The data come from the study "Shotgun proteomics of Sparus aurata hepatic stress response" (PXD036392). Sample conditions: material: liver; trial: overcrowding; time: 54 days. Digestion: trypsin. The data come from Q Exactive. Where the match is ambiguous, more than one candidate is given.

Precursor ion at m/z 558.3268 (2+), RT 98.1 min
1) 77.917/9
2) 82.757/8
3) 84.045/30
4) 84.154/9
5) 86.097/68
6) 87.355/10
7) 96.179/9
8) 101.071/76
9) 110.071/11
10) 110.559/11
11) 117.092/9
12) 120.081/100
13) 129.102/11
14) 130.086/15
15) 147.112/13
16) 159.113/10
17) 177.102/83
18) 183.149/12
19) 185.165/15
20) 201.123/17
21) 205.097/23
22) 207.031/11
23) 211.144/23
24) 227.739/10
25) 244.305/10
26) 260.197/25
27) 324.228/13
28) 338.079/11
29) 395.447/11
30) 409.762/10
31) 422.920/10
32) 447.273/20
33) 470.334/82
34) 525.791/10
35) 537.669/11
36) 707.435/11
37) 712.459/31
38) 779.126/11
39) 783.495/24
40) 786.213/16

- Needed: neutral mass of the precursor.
  Neutral mass: 1114.639 Da; formula: (m/z − 1.00728) × 2.

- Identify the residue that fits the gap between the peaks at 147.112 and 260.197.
  A difference of 113.085 is observed; it matches leucine or isoleucine (L/I), residue mass 113.084.

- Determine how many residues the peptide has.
  It has 10 residues.

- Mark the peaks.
  147.112: y1, 260.197: y2, 470.334: y4, 712.459: y6, 783.495: y7, 205.097: b2, 129.102: y1-H2O, 130.086: y1-NH3, 447.273: y8-H2O(2+), 177.102: a2, 183.149: int. PI-CO, 211.144: int. PI, 324.228: int. PIL, 84.045: imm. E-H2O, 86.097: imm. L/I, 101.071: imm. Q, 120.081: imm. F

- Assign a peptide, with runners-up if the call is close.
    GFQALEPILK [0.99]